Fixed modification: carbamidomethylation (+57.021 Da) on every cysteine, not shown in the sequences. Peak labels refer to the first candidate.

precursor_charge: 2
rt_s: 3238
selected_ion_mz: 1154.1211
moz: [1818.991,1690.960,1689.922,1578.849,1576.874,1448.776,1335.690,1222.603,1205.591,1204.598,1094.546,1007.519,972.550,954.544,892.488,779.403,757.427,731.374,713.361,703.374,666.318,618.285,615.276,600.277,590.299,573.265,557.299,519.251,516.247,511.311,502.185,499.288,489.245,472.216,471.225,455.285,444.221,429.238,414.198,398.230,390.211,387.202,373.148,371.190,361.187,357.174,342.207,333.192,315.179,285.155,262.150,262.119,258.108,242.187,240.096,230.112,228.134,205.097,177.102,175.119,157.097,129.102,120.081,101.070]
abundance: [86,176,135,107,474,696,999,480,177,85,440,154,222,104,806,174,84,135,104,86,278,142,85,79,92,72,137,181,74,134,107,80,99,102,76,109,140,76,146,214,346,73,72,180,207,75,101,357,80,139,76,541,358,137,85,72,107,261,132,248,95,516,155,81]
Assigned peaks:
| m/z | ion |
|---|---|
| 101.070 | immonium Q |
| 120.081 | immonium F |
| 129.102 | int(GV-CO) |
| 157.097 | int(GV) |
| 175.119 | y1 |
| 177.102 | a2 |
| 205.097 | b2 |
| 228.134 | int(VQ) |
| 230.112 | int(QE-CO) |
| 240.096 | int(QE-H2O) |
| 242.187 | int(LK) |
| 258.108 | int(QE) |
| 262.119 | b3 |
| 262.150 | y2 |
| 285.155 | int(GVQ) |
| 333.192 | a4 |
| 357.174 | int(VQE) |
| 361.187 | b4 |
| 371.190 | int(QEL) |
| 390.211 | y3 |
| 414.198 | int(GVQE) |
| 472.216 | b5-NH3 |
| 489.245 | b5 |
| 499.288 | int(QELK) |
| 519.251 | y4 |
| 600.277 | b6-H2O |
| 618.285 | b6 |
| 666.318 | y5 |
| 703.374 | a7 |
| 713.361 | b7-H2O |
| 731.374 | b7 |
| 779.403 | y6 |
| 892.488 | y7 |
| 954.544 | b9-H2O |
| 972.550 | b9 |
| 1007.519 | y8 |
| 1094.546 | y9 |
| 1204.598 | y10-H2O |
| 1205.591 | y10-NH3 |
| 1222.603 | y10 |
| 1335.690 | y11 |
| 1448.776 | y12 |
| 1576.874 | y13 |
| 1818.991 | y15 |
Peptide candidates:
1. GFGVQELKILQSDLLFEQSR - firm, 99%
Mods: none | Molecular formula: C104H167N27O32 | Precursor error: +0.3 ppm | Matched intensity: 83% | Cleavages seen: 18 of 19 | Observed mass: 2306.228 Da

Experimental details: Sample details: run type: standard. Fragmentation by HCD. Sample: chemically synthesised peptides.